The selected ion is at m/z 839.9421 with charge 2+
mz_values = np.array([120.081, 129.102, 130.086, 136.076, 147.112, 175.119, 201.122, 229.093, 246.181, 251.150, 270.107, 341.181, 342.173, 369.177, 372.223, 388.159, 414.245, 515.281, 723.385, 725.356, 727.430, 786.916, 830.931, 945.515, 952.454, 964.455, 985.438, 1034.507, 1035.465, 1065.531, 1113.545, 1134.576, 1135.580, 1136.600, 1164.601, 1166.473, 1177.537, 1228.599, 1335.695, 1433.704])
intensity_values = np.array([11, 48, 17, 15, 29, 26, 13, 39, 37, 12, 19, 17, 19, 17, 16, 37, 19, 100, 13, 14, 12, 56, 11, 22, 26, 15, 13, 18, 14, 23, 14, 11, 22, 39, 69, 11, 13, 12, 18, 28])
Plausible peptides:
* RPYYTVGDLVPGDVK - 0.90
Formula: C77H119N19O23
Calculated mass: 1677.8726 Da
Mass error: -1.8 ppm
Backbone bonds with an ion: 5 of 14
Observed mass: 1677.870 Da
Order not fixed by the main ion series: R1-D8, P11-D13
Fragment matches: y1 147.11, y2 246.18, y5 515.28, y7 727.43, b8 952.45, b9 1065.53, b10 1164.60, b13 1433.70, y1-H2O 129.10, y1-NH3 130.09, a10 1136.60, precursor-H2O²⁺ 830.93, int(PGD) 270.11, int(VPGD) 369.18, imm(Y) 136.08

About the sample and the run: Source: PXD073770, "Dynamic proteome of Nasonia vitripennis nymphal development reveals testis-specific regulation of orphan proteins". The specimen is from Nasonia vitripennis. The proteins were cleaved with trypsin. Run on Q Exactive HF.